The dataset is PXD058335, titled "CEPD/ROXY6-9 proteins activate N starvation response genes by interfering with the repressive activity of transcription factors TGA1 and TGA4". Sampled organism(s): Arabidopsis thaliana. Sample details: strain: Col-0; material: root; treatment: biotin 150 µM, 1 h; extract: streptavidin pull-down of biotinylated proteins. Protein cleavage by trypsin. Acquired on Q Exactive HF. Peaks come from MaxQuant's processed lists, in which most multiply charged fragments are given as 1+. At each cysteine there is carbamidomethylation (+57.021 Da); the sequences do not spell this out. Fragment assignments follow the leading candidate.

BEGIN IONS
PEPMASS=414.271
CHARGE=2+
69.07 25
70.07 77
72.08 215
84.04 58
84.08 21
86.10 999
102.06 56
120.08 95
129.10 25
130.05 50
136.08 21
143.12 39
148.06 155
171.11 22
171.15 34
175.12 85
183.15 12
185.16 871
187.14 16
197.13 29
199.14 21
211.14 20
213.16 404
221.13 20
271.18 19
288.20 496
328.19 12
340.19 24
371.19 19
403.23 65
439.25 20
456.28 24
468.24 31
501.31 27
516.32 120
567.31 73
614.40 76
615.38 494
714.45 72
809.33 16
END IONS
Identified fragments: 175.12 y1 +R, 288.20 y2 +I, 403.23 y3 +D, 516.32 y4 +L, 615.38 y5 +V, 714.45 y6 +V, 213.16 b2 +IV, 271.18 y2-NH3, 185.16 a2, 171.15 VV-CO internal, 199.14 VV internal, 328.19 VLD internal, 72.08 V immonium, 86.10 L/I immonium
Best candidate: IVVLDIR, probability 99%
Modifications: none; Elemental formula: C38H70N10O10; Explained intensity: 79%; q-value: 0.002